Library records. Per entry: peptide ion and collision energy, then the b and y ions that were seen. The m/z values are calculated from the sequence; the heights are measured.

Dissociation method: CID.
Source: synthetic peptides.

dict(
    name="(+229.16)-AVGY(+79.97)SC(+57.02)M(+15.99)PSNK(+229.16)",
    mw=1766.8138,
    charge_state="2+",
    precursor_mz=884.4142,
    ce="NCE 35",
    peak_mz=np.array([301.207,376.276,400.276,411.223,457.297,490.319,491.238,577.351,656.269,674.403,684.780,700.327,734.314,787.359,821.439,947.390,981.469,1068.502,1094.425,1278.510,1311.531,1368.553,1392.553,1467.621]),
    ab=np.array([29.0,51.0,54.0,4.0,18.0,16.0,11.0,9.0,23.0,100.0,20.0,30.0,20.0,26.0,85.0,24.0,10.0,34.0,53.0,13.0,6.0,37.0,23.0,16.0]),
    ann=["b1","y1","b2","y5 2+","b3","y2","y6 2+","y3","y8 2+","y4","y9 2+","b4","y10 2+","b5","y5","b6","y6","y7","b7","b9","y8","y9","b10","y10"]
)

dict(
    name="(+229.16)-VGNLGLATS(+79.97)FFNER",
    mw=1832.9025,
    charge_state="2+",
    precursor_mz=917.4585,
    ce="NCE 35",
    peak_mz=np.array([304.162,329.239,386.260,418.204,490.697,500.303,565.273,582.758,611.269,613.387,667.811,670.409,712.341,724.832,753.343,783.493,854.530,879.340,955.577,980.387,1051.424,1122.576,1164.509,1221.530,1269.644,1334.614,1416.713,1448.657,1505.678,1530.755,1659.798]),
    ab=np.array([5.0,13.0,9.0,7.0,9.0,19.0,17.0,4.0,11.0,41.0,3.0,22.0,93.0,11.0,22.0,99.0,100.0,43.0,37.0,11.0,16.0,2.0,5.0,15.0,7.0,10.0,9.0,3.0,9.0,4.0,11.0]),
    ann=["y2","b1","b2","y3","y7 2+","b3","y4","y9 2+","y10 2+","b4","y11 2+","b5","y5","y12 2+","y13 2+","b6","b7","y6","b8","y7","y8","b9","y9","y10","b10","y11","b11","y12","y13","b12","b13"]
)

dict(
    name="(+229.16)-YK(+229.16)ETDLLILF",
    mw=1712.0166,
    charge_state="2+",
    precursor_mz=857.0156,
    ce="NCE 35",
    peak_mz=np.array([548.308,604.850,661.392,717.934,774.476,834.497,1095.609,1208.693,1321.777,1434.861]),
    ab=np.array([18.0,12.0,56.0,100.0,56.0,1.0,2.0,1.0,3.0,1.0]),
    ann=["b5 2+","b6 2+","b7 2+","b8 2+","b9 2+","y7","b5","b6","b7","b8"]
)

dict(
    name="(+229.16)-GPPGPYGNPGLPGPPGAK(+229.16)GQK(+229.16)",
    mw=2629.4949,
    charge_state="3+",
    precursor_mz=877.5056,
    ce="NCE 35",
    peak_mz=np.array([287.192,376.276,523.840,538.319,561.356,572.366,620.893,635.371,649.403,697.930,754.472,782.982,798.435,831.509,855.456,917.041,918.614,969.499,989.651,998.573,1035.580,1046.672,1047.099,1064.091,1066.552,1123.573,1128.120,1143.725,1172.662,1236.657,1240.778,1297.799,1390.732,1394.852,1564.958]),
    ab=np.array([2.0,7.0,2.0,8.0,2.0,1.0,27.0,1.0,4.0,100.0,3.0,1.0,8.0,25.0,41.0,1.0,4.0,23.0,1.0,2.0,4.0,4.0,2.0,1.0,1.0,6.0,5.0,6.0,5.0,54.0,7.0,3.0,3.0,21.0,2.0]),
    ann=["b1","y1","y6 2+","b4","y3","y7 2+","y8 2+","b5","y9 2+","y10 2+","y11 2+","y12 2+","b6","y13 2+","b7","y15 2+","y4","b8","y5","y16 2+","b18 2+","y6","y17 2+","b19 2+","b9","b10","b20 2+","y7","y20 2+","b11","y8","y9","b13","y10","y12"]
)

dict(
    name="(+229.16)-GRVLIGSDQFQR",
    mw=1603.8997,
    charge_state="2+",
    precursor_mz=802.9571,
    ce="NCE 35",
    peak_mz=np.array([443.293,450.246,514.309,532.280,542.361,578.305,651.872,655.445,659.865,693.331,715.901,768.529,780.363,825.551,837.385,912.583,950.469,1027.610,1063.553,1155.668,1162.621,1302.737,1430.795]),
    ab=np.array([5.0,2.0,17.0,1.0,2.0,95.0,7.0,4.0,1.0,2.0,13.0,7.0,11.0,1.0,7.0,2.0,3.0,100.0,5.0,3.0,10.0,3.0,11.0]),
    ann=["b2","y3","b8 2+","y9 2+","b3","y4","b10 2+","b4","y11 2+","y5","b11 2+","b5","y6","b6","y7","b7","y8","b8","y9","b9","y10","b10","b11"]
)

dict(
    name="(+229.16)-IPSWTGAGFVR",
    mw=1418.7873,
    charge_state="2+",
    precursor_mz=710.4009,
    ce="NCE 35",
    peak_mz=np.array([343.254,539.277,606.336,814.466,893.463,942.525,980.495,999.546,1077.548,1146.615,1245.683]),
    ab=np.array([33.0,2.0,2.0,1.0,2.0,2.0,2.0,2.0,100.0,2.0,4.0]),
    ann=["b1","y10 2+","y6","b5","y8","b7","y9","b8","y10","b9","b10"]
)

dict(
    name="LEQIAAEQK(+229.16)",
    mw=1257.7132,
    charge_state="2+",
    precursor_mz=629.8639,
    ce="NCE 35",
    peak_mz=np.array([243.134,352.711,371.193,376.276,388.229,444.771,484.277,504.334,508.801,555.314,573.322,704.414,755.393,775.451,883.452,888.535,1016.594]),
    ab=np.array([6.0,3.0,40.0,97.0,1.0,1.0,29.0,90.0,34.0,57.0,8.0,100.0,50.0,79.0,44.0,23.0,3.0]),
    ann=["b2","y4 2+","b3","y1","y5 2+","y6 2+","b4","y2","y7 2+","b5","y8 2+","y4","b7","y5","b8","y6","y7"]
)

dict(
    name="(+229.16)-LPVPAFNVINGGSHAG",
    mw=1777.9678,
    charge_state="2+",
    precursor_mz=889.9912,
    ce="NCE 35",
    peak_mz=np.array([284.135,343.254,371.167,428.189,440.307,485.210,539.375,572.281,599.253,620.807,636.428,670.341,707.465,712.337,718.868,811.406,816.957,852.475,854.534,925.449,968.577,1067.645,1072.517,1143.554,1180.729,1240.607,1294.772,1339.675,1351.794,1408.815,1436.728,1495.847]),
    ab=np.array([3.0,31.0,3.0,3.0,4.0,7.0,25.0,2.0,8.0,5.0,3.0,3.0,6.0,7.0,11.0,7.0,48.0,100.0,11.0,4.0,9.0,14.0,2.0,1.0,17.0,18.0,9.0,2.0,4.0,5.0,34.0,11.0]),
    ann=["y3","b1","y4","y5","b2","y6","b3","y12 2+","y7","y13 2+","b4","y14 2+","b5","y8","y15 2+","y9","b14 2+","b15 2+","b6","y10","b7","b8","y11","y12","b9","y13","b10","y14","b11","b12","y15","b13"]
)

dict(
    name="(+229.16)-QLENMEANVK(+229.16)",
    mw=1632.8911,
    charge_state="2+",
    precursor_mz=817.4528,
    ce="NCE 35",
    peak_mz=np.array([358.229,376.276,395.237,471.313,475.344,589.387,600.355,638.842,660.424,714.398,789.467,845.439,920.507,974.481,1034.550,1045.519,1159.562,1163.593,1258.630,1276.677]),
    ab=np.array([78.3,100.0,1.4,37.7,29.0,46.4,81.2,14.5,97.1,55.1,49.3,36.2,50.7,91.3,85.5,44.9,59.4,62.3,62.3,87.0]),
    ann=["b1","y1","y5 2+","b2","y2","y3","b3","y9 2+","y4","b4","y5","b5","y6","b6","y7","b7","b8","y8","b9","y9"]
)

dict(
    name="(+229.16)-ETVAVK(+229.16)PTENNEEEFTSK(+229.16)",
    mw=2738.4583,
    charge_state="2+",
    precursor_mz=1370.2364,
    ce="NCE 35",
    peak_mz=np.array([460.260,463.308,559.329,564.355,630.366,711.424,728.344,729.434,821.464,840.466,885.986,950.507,969.509,1006.023,1015.028,1055.557,1086.692,1088.562,1091.076,1098.552,1139.086,1140.610,1182.602,1183.745,1191.134,1212.595,1284.793,1326.637,1413.835,1455.680,1527.878,1556.728,1641.921,1653.781,1770.964,1900.006]),
    ab=np.array([7.0,6.0,10.0,7.0,25.0,12.0,5.0,24.0,1.0,9.0,2.0,2.0,9.0,10.0,5.0,7.0,85.0,6.0,16.0,5.0,2.0,6.0,3.0,2.0,18.0,7.0,5.0,17.0,8.0,5.0,4.0,4.0,3.0,100.0,4.0,6.0]),
    ann=["b2","y2","b3","y3","b4","y4","y10 2+","b5","b11 2+","y5","b12 2+","b13 2+","y6","y13 2+","b14 2+","y14 2+","b6","b15 2+","y15 2+","y7","b16 2+","y16 2+","b17 2+","b7","y17 2+","y8","b8","y9","b9","y10","b10","y11","b11","y12","b12","b13"]
)

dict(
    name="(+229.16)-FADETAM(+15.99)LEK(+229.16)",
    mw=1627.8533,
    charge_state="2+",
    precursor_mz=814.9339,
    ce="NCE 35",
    peak_mz=np.array([376.276,377.239,448.276,505.318,563.303,618.402,692.345,765.438,793.393,836.475,864.430,937.523,1011.465,1066.565,1124.550,1181.592,1252.629,1253.592]),
    ab=np.array([31.0,17.0,11.0,12.0,100.0,14.0,23.0,8.0,13.0,7.0,12.0,12.0,5.0,51.0,7.0,8.0,9.0,25.0]),
    ann=["y1","b1","b2","y2","b3","y3","b4","y4","b5","y5","b6","y6","b7","y7","b8","y8","y9","b9"]
)

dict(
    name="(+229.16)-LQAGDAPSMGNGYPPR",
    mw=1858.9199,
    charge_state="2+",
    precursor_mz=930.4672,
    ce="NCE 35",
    peak_mz=np.array([343.254,369.224,471.313,542.350,589.309,599.371,714.398,760.374,785.435,882.488,891.414,969.520,978.446,1075.499,1100.561,1146.536,1157.582,1261.563,1271.625,1318.584,1328.647,1389.622,1491.710,1517.680]),
    ab=np.array([11.3,5.7,13.2,9.4,5.7,5.7,94.3,5.7,17.0,5.7,39.6,1.9,3.8,24.5,1.9,100.0,1.9,3.8,1.9,11.3,3.8,11.3,11.3,9.4]),
    ann=["b1","y3","b2","b3","y5","b4","b5","y7","b6","b7","y8","b8","y9","y10","b9","y11","b10","y12","b11","y13","b12","y14","b13","y15"]
)

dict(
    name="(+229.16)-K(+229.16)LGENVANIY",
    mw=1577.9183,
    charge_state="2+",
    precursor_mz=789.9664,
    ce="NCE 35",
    peak_mz=np.array([500.813,550.347,585.866,587.428,642.887,699.429,700.512,757.534,886.576,1000.619,1099.688,1170.725,1284.768]),
    ab=np.array([7.0,10.0,20.0,3.0,100.0,61.0,5.0,20.0,2.0,2.0,4.0,4.0,2.0]),
    ann=["b5 2+","b6 2+","b7 2+","b1","b8 2+","b9 2+","b2","b3","b4","b5","b6","b7","b8"]
)